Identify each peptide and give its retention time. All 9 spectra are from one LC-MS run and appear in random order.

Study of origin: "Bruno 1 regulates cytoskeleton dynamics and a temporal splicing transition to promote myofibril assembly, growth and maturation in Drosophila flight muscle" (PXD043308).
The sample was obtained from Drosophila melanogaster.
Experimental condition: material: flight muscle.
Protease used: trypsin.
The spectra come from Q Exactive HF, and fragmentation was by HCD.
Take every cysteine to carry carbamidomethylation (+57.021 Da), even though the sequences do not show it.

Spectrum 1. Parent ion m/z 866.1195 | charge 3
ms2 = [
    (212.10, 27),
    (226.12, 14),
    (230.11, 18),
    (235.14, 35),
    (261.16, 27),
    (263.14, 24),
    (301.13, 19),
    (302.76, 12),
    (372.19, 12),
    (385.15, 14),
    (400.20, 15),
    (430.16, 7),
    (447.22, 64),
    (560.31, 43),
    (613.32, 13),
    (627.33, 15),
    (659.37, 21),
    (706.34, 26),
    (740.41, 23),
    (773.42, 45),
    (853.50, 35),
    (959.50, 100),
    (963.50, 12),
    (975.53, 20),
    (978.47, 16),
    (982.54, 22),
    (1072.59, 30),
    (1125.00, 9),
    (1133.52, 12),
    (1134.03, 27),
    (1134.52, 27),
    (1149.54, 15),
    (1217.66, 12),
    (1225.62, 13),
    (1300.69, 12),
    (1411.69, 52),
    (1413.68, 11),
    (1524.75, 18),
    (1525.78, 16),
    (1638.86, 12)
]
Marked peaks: {"959.50": "y8", "447.22": "y4", "1411.69": "b12", "773.42": "y7", "560.31": "y5", "853.50": "b7", "235.14": "a2", "1072.59": "y9", "261.16": "y2", "706.34": "b12^2", "263.14": "b2", "740.41": "b6", "982.54": "b8", "659.37": "y6", "301.13": "internal-WN", "1524.75": "b13", "627.33": "b5", "400.20": "internal-WNV", "1225.62": "b10", "613.32": "b10^2", "372.19": "y3-H2O", "1300.69": "y11", "430.16": "internal-QDAD"}
What it could be:
1) VYVQHLLEQDADLIWNVIGENK (99%)
RT (min): 86.6

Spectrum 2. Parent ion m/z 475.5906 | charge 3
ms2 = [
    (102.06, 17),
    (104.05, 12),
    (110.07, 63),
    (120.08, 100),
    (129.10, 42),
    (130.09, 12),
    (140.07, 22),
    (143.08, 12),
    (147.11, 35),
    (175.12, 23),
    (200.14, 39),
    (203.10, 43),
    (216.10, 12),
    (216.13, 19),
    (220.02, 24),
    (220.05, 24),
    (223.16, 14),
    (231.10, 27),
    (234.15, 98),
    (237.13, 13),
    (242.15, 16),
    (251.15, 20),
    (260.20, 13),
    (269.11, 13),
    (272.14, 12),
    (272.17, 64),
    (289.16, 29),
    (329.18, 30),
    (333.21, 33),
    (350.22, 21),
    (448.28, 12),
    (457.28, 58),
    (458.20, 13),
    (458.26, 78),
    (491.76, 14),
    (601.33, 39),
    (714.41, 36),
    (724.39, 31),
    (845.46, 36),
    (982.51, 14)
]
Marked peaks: {"272.17": "y2", "110.07": "H immonium", "203.10": "a2", "601.33": "y5", "714.41": "y6", "845.46": "y7", "231.10": "b2", "175.12": "y1", "350.22": "internal-IVH", "102.06": "E immonium", "491.76": "y8^2", "982.51": "y8", "104.05": "M immonium"}
What it could be:
1) TEIVHMITVEPR (99%)
RT (min): 49.2

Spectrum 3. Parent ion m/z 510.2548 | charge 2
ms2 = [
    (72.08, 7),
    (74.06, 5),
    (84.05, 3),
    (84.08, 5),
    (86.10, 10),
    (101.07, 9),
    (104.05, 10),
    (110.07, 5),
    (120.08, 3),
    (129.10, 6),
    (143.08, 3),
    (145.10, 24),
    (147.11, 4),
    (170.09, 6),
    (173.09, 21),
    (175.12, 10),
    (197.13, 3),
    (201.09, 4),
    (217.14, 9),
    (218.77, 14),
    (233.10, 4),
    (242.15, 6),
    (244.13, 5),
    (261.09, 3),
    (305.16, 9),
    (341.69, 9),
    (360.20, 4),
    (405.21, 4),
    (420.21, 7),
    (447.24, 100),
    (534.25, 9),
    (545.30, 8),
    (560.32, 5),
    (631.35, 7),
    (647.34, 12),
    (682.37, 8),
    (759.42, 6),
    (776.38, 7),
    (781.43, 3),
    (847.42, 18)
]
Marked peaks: {"145.10": "a2", "173.09": "b2", "847.42": "y7", "647.34": "y5", "175.12": "y1", "86.10": "L/I immonium", "534.25": "y4", "776.38": "y6", "244.13": "b3", "74.06": "a1", "405.21": "y3", "84.05": "E-H2O immonium"}
What it could be:
1) TAAEIETER (99%)
RT (min): 27.4

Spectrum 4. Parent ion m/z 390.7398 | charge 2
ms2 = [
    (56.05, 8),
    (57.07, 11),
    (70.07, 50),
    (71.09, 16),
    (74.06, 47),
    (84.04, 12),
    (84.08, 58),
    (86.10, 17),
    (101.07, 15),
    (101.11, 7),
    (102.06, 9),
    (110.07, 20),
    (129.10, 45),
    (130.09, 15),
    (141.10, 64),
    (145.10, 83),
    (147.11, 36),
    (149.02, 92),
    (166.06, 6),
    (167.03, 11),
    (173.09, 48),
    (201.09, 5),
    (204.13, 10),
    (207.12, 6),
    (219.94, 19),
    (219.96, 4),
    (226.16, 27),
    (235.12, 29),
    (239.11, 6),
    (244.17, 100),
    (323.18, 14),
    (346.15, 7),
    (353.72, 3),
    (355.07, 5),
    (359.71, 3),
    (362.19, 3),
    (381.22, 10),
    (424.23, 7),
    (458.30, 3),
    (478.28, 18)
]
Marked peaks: {"244.17": "y2", "84.08": "K-NH3 immonium", "70.07": "P immonium", "74.06": "T immonium", "129.10": "y1-H2O", "147.11": "y1", "226.16": "y2-H2O", "110.07": "H immonium", "86.10": "L/I immonium", "130.09": "y1-NH3", "323.18": "b3", "101.11": "K immonium", "424.23": "b4", "458.30": "y4", "353.72": "y6-NH3^2"}
What it could be:
1) GKHTLPK (99%)
RT (min): 15.7

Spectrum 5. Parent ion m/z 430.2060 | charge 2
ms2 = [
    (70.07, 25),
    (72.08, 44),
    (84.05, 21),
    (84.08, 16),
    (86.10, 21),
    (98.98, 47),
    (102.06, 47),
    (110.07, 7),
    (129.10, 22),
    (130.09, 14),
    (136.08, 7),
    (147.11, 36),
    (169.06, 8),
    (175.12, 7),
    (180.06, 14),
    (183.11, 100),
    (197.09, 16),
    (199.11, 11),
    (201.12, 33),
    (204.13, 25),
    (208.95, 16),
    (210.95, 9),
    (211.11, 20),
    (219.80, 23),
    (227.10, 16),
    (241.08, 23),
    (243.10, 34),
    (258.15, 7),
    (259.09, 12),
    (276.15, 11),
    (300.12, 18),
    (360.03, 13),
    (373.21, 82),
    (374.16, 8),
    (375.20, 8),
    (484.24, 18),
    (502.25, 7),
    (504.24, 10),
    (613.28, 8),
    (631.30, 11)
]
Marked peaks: {"373.21": "y3", "102.06": "a1", "72.08": "V immonium", "147.11": "y1", "201.12": "a2", "70.07": "P immonium", "241.08": "internal-EE-H2O", "129.10": "y1-H2O", "84.05": "E-H2O immonium", "211.11": "b2-H2O", "484.24": "y4-H2O", "84.08": "K-NH3 immonium", "227.10": "internal-EP", "130.09": "y1-NH3", "259.09": "internal-EE", "199.11": "internal-EP-CO", "276.15": "y2", "631.30": "y5", "613.28": "y5-H2O", "258.15": "y2-H2O", "502.25": "y4"}
What it could be:
1) EVEEPEK (99%)
RT (min): 18.2

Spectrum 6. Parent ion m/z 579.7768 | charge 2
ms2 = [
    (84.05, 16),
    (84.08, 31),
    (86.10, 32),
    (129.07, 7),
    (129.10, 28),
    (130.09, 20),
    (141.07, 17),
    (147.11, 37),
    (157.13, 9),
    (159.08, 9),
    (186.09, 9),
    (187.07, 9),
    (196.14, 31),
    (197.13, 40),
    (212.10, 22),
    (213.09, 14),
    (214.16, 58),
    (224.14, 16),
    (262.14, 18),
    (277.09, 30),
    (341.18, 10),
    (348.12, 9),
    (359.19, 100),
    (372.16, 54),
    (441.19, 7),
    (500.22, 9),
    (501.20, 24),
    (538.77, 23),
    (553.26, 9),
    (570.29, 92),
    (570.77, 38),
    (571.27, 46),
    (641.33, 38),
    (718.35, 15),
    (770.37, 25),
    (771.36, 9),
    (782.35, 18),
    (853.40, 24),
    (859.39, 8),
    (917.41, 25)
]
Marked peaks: {"359.19": "y3", "570.29": "y5", "214.16": "a2", "372.16": "b3-NH3", "571.27": "parent-H2O^2 iso1", "641.33": "y6", "570.77": "parent-H2O^2", "147.11": "y1", "86.10": "L/I immonium", "84.08": "K-NH3 immonium", "277.09": "internal-M[+15.9949]E", "129.10": "y1-H2O", "917.41": "y8", "770.37": "y7", "501.20": "b4-NH3", "853.40": "y8-CH4SO", "212.10": "internal-PN", "130.09": "y1-NH3", "262.14": "y2", "782.35": "b7-H2O", "84.05": "E-H2O immonium", "224.14": "b2-H2O", "213.09": "internal-PD", "341.18": "y3-H2O", "348.12": "internal-M[+15.9949]EA", "553.26": "y5-NH3", "500.22": "b4-H2O"}
What it could be:
1) QIM[+15.9949]EAPNPDK (99%)
RT (min): 28.2

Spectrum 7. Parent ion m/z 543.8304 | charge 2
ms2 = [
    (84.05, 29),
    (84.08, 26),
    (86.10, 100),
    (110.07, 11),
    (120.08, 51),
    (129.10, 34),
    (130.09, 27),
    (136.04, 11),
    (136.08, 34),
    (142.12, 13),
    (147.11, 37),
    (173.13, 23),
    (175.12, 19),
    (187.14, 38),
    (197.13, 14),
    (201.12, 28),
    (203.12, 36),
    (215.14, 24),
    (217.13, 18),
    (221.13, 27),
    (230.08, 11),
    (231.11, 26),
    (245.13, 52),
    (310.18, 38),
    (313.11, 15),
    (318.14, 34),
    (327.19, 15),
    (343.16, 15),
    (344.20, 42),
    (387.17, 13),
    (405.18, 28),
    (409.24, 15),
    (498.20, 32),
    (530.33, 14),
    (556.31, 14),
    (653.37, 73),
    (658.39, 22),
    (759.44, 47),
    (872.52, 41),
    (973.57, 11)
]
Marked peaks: {"86.10": "L/I immonium", "759.44": "y6", "872.52": "y7", "187.14": "a2", "84.05": "E-H2O immonium", "215.14": "b2", "658.39": "y5", "175.12": "y1", "197.13": "b2-H2O", "530.33": "y4", "973.57": "y8"}
What it could be:
1) LTLTQELLR (99%)
RT (min): 56.9

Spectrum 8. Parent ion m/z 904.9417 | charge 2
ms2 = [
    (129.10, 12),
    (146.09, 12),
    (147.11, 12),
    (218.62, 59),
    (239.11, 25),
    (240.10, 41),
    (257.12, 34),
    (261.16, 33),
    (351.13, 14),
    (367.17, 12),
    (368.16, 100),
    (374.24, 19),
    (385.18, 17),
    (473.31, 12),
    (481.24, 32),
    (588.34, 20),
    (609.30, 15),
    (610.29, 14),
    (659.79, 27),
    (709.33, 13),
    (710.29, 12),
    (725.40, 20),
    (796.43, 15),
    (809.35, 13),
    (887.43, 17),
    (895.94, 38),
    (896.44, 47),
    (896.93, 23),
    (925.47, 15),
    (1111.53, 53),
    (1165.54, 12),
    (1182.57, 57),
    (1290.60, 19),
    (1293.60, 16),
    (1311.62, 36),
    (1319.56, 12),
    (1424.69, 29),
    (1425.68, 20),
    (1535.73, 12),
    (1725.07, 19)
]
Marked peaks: {"368.16": "b3-NH3", "1182.57": "y11", "1111.53": "y10", "896.44": "parent-NH3^2", "240.10": "b2-NH3", "895.94": "parent-H2O^2", "1311.62": "y12", "257.12": "b2", "261.16": "y2", "481.24": "b4-NH3", "1424.69": "y13", "659.79": "b12-H2O^2", "239.11": "b2-H2O", "588.34": "y5", "725.40": "y6", "374.24": "y3", "385.18": "b3", "1293.60": "y12-H2O", "796.43": "y7", "925.47": "y8", "609.30": "b5-H2O", "610.29": "b5-NH3", "709.33": "b13-H2O^2", "1319.56": "b12-NH3", "367.17": "b3-H2O", "129.10": "y1-H2O", "473.31": "y4", "1535.73": "y14-NH3", "1165.54": "y11-NH3", "147.11": "y1"}
What it could be:
1) QQQLEAGEEAHDVLNK (99%)
RT (min): 42.3

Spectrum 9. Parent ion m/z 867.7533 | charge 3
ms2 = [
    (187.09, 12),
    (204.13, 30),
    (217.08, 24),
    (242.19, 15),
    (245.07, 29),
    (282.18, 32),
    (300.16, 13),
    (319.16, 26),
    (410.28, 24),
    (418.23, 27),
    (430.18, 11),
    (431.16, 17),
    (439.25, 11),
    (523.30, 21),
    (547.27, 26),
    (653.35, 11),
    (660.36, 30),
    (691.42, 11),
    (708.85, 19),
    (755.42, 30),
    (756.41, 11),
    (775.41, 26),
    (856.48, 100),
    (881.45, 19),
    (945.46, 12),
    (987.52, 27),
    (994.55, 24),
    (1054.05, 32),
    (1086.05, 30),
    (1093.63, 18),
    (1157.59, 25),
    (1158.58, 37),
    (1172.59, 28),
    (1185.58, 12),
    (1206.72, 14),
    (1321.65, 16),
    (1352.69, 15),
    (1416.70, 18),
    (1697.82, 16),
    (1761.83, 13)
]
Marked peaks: {"856.48": "y8", "282.18": "internal-PAL", "1054.05": "y20-CH4SO^2", "1086.05": "y20^2", "204.13": "y2", "660.36": "y6", "245.07": "b2", "1172.59": "y11", "987.52": "y9", "418.23": "y4", "319.16": "y3", "547.27": "y5", "217.08": "a2", "708.85": "y13^2", "1416.70": "y13", "431.16": "b3", "1697.82": "y16-CH4SO", "242.19": "internal-LK", "1352.69": "y13-CH4SO", "1761.83": "y16", "1185.58": "b10", "945.46": "y17^2", "430.18": "internal-PM[+15.9949]GQ", "653.35": "internal-PVLEVD", "439.25": "internal-PVLE"}
What it could be:
1) DEWPALKPTM[+15.9949]PM[+15.9949]GQMPVLEVDGK (99%)
RT (min): 62.7